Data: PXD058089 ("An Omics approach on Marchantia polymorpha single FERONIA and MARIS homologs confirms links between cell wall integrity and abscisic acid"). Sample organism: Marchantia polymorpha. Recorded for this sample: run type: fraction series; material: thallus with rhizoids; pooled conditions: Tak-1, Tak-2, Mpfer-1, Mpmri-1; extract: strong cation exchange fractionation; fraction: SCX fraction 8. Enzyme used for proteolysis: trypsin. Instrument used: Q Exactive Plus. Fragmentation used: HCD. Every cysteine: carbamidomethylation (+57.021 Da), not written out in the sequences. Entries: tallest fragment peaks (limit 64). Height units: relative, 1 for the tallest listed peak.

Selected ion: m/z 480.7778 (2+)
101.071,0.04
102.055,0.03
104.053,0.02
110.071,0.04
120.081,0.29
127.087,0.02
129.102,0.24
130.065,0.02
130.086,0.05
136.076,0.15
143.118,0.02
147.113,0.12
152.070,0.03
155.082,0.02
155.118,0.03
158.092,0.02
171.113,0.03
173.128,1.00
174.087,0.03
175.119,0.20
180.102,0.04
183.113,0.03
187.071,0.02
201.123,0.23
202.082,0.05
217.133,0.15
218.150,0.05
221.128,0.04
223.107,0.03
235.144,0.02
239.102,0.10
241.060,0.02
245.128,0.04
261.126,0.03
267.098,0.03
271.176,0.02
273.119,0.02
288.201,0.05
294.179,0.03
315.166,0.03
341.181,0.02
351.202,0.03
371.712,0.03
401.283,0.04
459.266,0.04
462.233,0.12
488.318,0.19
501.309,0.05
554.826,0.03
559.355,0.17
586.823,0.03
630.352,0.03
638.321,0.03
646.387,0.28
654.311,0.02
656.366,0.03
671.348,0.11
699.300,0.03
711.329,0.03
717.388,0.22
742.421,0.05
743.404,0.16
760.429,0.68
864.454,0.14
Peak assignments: 175.119 (y1 +R), 288.201 (y2 +L), 401.283 (y3 +I), 488.318 (y4 +S), 559.355 (y5 +A), 646.387 (y6 +S), 760.429 (y7 +N), 201.123 (b2 +SL), 315.166 (b3 +N), 158.092 (y1-NH3), 271.176 (y2-NH3), 742.421 (y7-H2O), 743.404 (y7-NH3), 371.712 (y7-H2O²⁺), 183.113 (b2-H2O), 173.128 (a2), 174.087 (internal-NS-CO), 202.082 (internal-NS), 273.119 (internal-NSA)
Putative peptide: SLNSASILR
Confidence in the match: 0.99
PTMs: none | Elemental formula: C40H73N13O14 | Precursor mass error: +1.1 ppm | Intensity explained: 54% | Bond coverage: 7 of 8 | Measured neutral mass: 959.541 Da